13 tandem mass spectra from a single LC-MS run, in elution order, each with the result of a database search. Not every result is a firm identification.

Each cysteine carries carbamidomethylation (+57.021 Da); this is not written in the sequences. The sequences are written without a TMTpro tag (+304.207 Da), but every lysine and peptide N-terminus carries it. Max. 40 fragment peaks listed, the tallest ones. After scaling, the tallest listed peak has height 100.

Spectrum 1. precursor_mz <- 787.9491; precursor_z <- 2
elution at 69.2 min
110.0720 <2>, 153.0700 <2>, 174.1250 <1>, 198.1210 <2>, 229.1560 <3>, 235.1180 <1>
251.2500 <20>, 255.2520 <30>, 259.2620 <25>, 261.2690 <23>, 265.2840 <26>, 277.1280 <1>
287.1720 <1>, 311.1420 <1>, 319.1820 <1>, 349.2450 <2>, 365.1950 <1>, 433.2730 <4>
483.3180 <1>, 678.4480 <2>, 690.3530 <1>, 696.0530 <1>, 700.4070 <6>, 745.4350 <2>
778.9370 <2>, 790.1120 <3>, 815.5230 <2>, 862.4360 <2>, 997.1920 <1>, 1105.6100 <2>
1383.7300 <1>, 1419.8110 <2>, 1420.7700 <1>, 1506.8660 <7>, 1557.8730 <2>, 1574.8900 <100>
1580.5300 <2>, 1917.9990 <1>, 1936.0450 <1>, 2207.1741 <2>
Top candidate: QSQNLVGQIQR (prob. 60%)
Precursor neutral mass: 1573.884 Da
Assigned peaks:
mz,ion
433.2730,b1
700.4070,y6
778.9370,precursor-H2O++
1383.7300,b10-NH3
1574.8900,precursor

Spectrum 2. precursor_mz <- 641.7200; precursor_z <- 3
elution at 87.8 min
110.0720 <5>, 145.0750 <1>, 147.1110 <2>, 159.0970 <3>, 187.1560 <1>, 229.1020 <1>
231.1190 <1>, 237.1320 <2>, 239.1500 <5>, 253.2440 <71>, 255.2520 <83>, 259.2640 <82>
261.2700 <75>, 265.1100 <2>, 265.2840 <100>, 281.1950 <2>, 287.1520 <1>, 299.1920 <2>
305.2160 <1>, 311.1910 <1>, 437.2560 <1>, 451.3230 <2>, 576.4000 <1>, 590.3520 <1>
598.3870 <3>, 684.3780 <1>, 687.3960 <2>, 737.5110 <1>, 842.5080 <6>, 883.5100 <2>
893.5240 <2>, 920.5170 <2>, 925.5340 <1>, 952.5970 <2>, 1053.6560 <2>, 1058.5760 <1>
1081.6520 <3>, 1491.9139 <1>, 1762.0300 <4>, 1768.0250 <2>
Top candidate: KQSEPFFK (prob. 90%)
Matched intensity: 4%; Cleavages seen: 6 of 7; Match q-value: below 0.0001; Precursor neutral mass: 1922.138 Da
Assigned peaks:
mz,ion
305.2160,whole tag
451.3230,y1
598.3870,y2
737.5110,b1
842.5080,y4
952.5970,b3
1053.6560,a4
1058.5760,y6
1081.6520,b4

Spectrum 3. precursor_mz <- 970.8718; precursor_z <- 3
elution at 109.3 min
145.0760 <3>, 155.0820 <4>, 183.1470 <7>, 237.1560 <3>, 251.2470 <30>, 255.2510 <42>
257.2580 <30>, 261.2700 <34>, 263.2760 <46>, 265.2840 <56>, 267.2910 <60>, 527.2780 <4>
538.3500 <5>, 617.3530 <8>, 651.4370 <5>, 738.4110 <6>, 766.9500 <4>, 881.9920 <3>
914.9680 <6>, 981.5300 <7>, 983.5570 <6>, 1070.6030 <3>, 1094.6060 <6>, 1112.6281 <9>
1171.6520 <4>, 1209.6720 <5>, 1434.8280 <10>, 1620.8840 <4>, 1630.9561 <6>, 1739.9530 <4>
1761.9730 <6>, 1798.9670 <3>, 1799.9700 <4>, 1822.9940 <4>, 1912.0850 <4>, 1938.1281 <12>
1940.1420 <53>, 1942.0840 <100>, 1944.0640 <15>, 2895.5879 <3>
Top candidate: GPTGPPSTLPLSTQTTSGSSTLSK (prob. 90%)
Matched intensity: 13%; Cleavages seen: 9 of 23; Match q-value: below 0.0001; Precursor neutral mass: 2909.594 Da
Assigned peaks:
mz,ion
538.3500,y2
617.3530,b4
651.4370,y3
981.5300,b8-H2O
983.5570,y7
1070.6030,y8
1094.6060,b9-H2O
1112.6281,b9
1171.6520,y9
1209.6720,b10
1620.8840,b14-H2O
1739.9530,b15
1798.9670,y15
1799.9700,y15 13C
1822.9940,b16-H2O
1912.0850,y16

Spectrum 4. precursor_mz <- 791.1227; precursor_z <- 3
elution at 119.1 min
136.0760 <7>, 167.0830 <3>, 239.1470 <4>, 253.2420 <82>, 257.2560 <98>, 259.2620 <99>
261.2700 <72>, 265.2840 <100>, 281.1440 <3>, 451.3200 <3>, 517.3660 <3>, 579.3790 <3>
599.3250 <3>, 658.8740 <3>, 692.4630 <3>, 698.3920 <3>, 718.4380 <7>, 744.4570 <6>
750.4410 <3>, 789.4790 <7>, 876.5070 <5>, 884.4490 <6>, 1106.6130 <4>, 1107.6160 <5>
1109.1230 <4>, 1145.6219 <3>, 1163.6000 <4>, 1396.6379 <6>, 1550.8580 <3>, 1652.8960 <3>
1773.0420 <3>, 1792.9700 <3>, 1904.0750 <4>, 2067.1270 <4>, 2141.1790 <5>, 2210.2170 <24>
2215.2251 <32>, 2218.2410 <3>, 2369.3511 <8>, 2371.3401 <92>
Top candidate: YMVADKFSELQK (prob. 90%)
Matched intensity: 19%; Cleavages seen: 9 of 11; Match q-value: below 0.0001; Precursor neutral mass: 2370.346 Da
Assigned peaks:
mz,ion
136.0760,immonium Y
451.3200,y1
579.3790,y2
599.3250,b2
658.8740,b6++
692.4630,y3
698.3920,b3
744.4570,y7++
884.4490,b5
1550.8580,b8
1773.0420,y10
1792.9700,b10
1904.0750,y11
2371.3401,precursor

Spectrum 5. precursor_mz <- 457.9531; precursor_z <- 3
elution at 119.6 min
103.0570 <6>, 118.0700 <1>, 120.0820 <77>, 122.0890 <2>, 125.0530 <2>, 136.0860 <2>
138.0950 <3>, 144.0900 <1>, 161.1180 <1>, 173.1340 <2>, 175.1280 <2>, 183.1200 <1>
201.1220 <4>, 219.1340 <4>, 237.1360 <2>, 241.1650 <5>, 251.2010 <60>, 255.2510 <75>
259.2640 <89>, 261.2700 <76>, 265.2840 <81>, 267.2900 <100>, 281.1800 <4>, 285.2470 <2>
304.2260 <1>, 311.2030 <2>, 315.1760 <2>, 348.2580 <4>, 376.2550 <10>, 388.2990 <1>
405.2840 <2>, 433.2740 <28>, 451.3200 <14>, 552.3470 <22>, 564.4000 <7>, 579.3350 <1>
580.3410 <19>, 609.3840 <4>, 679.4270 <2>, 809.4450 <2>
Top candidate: AGFLDLK (prob. 99%)
Matched intensity: 26%; Cleavages seen: 6 of 6; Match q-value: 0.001; Precursor neutral mass: 1370.837 Da
Assigned peaks:
mz,ion
120.0820,immonium F
348.2580,a1
376.2550,b1
405.2840,a2
433.2740,b2
451.3200,y1
552.3470,a3
564.4000,y2
580.3410,b3
679.4270,y3

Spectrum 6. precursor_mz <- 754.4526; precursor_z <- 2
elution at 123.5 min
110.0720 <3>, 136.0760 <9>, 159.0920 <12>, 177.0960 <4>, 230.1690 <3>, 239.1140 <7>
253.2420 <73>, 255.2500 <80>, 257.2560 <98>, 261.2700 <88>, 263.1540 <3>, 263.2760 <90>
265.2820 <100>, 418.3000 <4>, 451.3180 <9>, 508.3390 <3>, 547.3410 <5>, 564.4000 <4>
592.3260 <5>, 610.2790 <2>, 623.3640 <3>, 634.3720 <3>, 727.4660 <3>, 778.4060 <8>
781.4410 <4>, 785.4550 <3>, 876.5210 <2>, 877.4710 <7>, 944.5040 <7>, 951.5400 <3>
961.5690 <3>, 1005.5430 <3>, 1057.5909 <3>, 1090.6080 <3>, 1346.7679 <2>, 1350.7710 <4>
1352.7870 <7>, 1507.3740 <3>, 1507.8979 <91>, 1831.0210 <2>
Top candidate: LESFYIK (prob. 90%)
Matched intensity: 19%; Cleavages seen: 6 of 6; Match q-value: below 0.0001; Precursor neutral mass: 1506.891 Da
Assigned peaks:
mz,ion
136.0760,immonium Y
418.3000,b1
451.3180,y1
547.3410,b2
564.4000,y2
634.3720,b3
727.4660,y3
781.4410,b4
944.5040,b5
961.5690,y5
1057.5909,b6
1090.6080,y6
1507.8979,precursor

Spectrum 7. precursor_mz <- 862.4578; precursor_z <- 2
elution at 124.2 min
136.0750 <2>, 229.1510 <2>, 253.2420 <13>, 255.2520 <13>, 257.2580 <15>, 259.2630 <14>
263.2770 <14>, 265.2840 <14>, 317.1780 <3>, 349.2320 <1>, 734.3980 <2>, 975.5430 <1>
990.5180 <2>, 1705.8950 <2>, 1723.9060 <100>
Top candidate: NTVDQIWSFGPR (prob. 60%)
Precursor neutral mass: 1722.901 Da
Assigned peaks:
mz,ion
734.3980,b4
975.5430,b6
990.5180,y8
1723.9060,precursor

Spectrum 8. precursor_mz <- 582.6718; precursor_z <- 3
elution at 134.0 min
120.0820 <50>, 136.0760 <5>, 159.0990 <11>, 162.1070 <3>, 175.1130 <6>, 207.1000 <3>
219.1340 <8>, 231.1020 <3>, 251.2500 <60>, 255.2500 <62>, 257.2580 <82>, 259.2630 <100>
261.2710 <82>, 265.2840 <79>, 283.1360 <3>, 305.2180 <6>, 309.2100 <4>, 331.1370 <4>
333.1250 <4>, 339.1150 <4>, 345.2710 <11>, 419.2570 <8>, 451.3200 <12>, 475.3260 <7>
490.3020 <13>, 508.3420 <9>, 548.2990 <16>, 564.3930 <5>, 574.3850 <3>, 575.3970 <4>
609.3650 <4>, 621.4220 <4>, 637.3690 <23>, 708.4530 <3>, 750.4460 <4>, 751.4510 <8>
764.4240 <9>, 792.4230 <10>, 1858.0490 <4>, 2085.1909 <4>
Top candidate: NEPFVFSLGK (prob. 99%)
Matched intensity: 16%; Cleavages seen: 7 of 9; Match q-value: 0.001; Precursor neutral mass: 1744.994 Da
Assigned peaks:
mz,ion
120.0820,immonium F
419.2570,b1
451.3200,y1
508.3420,y2
548.2990,b2
621.4220,y3
708.4530,y4
764.4240,a4
792.4230,b4

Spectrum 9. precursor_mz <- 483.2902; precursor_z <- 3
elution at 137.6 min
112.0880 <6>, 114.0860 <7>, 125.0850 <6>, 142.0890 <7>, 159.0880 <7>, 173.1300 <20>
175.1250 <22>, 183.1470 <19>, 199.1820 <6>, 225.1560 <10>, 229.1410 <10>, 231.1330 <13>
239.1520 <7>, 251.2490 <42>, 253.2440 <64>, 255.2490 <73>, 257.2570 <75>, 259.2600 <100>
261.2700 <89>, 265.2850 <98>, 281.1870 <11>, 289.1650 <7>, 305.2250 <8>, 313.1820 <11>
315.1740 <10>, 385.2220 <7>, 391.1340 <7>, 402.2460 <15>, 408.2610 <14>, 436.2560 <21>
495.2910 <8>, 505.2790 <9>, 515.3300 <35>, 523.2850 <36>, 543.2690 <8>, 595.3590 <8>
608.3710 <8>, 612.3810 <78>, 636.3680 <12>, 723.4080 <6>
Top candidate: MSLSLPLINR (prob. 99%)
Matched intensity: 27%; Cleavages seen: 8 of 9; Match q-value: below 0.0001; Precursor neutral mass: 1446.849 Da
Assigned peaks:
mz,ion
112.0880,immonium R-NH3
289.1650,y2
385.2220,y3-NH3
402.2460,y3
408.2610,a1
436.2560,b1
495.2910,a2
505.2790,b2-H2O
515.3300,y4
523.2850,b2
595.3590,y5-NH3
608.3710,a3
612.3810,y5
636.3680,b3
723.4080,b4

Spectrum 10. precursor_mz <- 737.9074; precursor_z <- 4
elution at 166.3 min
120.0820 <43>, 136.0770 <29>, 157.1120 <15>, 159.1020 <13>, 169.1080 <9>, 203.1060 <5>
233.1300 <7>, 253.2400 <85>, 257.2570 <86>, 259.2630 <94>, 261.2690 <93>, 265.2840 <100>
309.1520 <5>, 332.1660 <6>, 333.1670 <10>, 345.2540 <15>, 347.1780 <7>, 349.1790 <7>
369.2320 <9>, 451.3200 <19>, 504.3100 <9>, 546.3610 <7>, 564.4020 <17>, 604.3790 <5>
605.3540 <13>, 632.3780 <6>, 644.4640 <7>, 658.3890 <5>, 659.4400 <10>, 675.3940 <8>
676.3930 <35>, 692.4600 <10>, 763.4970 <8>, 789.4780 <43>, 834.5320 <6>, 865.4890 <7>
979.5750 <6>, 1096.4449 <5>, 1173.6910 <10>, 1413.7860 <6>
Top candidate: AQTALPYAMNSEFSSVLAAQLK (prob. 90%)
Matched intensity: 27%; Cleavages seen: 9 of 21; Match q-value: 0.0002; Precursor neutral mass: 2947.600 Da
Assigned peaks:
mz,ion
120.0820,immonium F
136.0770,immonium Y
451.3200,y1
504.3100,b2
564.4020,y2
605.3540,b3
658.3890,b4-H2O
676.3930,b4
692.4600,y3
763.4970,y4
789.4780,b5
834.5320,y5

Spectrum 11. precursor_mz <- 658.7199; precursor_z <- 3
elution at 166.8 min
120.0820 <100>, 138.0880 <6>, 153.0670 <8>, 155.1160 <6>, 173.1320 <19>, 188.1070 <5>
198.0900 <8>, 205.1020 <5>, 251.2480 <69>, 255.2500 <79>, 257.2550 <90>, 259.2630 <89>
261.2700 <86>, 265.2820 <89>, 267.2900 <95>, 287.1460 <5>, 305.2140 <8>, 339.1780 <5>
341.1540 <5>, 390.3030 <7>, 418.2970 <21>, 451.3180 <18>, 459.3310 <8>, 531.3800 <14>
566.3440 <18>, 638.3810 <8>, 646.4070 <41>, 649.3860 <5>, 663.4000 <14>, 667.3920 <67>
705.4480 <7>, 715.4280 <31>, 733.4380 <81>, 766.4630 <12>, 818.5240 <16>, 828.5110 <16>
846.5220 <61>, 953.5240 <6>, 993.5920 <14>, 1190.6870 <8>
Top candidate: IIDSLFNTVTDK (prob. 99%)
Matched intensity: 43%; Cleavages seen: 10 of 11; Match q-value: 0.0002; Precursor neutral mass: 1973.138 Da
Assigned peaks:
mz,ion
120.0820,immonium F
305.2140,whole tag
390.3030,a1
418.2970,b1
451.3180,y1
531.3800,b2
566.3440,y2
646.4070,b3
649.3860,y3-H2O
667.3920,y3
705.4480,a4
715.4280,b4-H2O
733.4380,b4
766.4630,y4
818.5240,a5
828.5110,b5-H2O
846.5220,b5
993.5920,b6

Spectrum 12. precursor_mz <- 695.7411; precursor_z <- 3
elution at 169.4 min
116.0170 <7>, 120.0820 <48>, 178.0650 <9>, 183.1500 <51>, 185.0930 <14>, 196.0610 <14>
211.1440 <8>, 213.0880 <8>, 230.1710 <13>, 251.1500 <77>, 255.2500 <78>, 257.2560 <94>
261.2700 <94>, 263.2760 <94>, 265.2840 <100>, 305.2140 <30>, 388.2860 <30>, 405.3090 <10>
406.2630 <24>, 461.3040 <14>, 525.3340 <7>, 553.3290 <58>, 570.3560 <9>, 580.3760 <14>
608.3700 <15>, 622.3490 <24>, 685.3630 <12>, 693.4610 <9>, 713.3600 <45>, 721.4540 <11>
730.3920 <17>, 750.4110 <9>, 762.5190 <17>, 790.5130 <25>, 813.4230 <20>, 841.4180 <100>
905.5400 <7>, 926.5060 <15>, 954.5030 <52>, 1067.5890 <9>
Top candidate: VQIYTADISEIPK (prob. 60%) or IAISILSIHSTEGRQR (prob. 10%)
Precursor neutral mass: 2084.201 Da
Assigned peaks (top candidate):
mz,ion
305.2140,whole tag
553.3290,y7++
790.5130,y4

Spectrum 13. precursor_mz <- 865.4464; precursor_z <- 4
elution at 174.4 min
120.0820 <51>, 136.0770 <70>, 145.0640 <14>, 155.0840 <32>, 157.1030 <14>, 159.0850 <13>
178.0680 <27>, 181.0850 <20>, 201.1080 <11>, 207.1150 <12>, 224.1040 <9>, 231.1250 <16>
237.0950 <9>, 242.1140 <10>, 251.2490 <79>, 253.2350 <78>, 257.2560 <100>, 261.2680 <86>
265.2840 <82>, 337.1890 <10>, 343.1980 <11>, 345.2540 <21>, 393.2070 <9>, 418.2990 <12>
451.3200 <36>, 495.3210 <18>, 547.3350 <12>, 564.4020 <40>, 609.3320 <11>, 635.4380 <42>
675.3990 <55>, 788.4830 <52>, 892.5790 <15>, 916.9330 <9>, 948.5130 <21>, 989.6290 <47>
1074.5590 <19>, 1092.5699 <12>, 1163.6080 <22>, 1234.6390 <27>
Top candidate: IEQLCSGAAYCQFMDMLFPGSIALK (prob. 99%)
Matched intensity: 46%; Cleavages seen: 13 of 24; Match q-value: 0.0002; Precursor neutral mass: 3457.756 Da
Assigned peaks:
mz,ion
120.0820,immonium F
136.0770,immonium Y
224.1040,internal-PGS-H2O
242.1140,internal-PGS
418.2990,b1
451.3200,y1
495.3210,y7++
547.3350,b2
564.4020,y2
635.4380,y3
675.3990,b3
788.4830,b4
892.5790,y6
948.5130,b5
989.6290,y7
1074.5590,b7-H2O
1092.5699,b7
1163.6080,b8
1234.6390,b9

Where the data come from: The origin of the sample is Cricetulus griseus. The sample: run type: fraction series; strain: CHO-K1 GS; material: cells; extract: tryptic peptides, high pH reversed-phase fraction; fraction: fraction 4. The digesting enzyme was trypsin. The mass spectrometer used for acquisition was timsTOF Pro.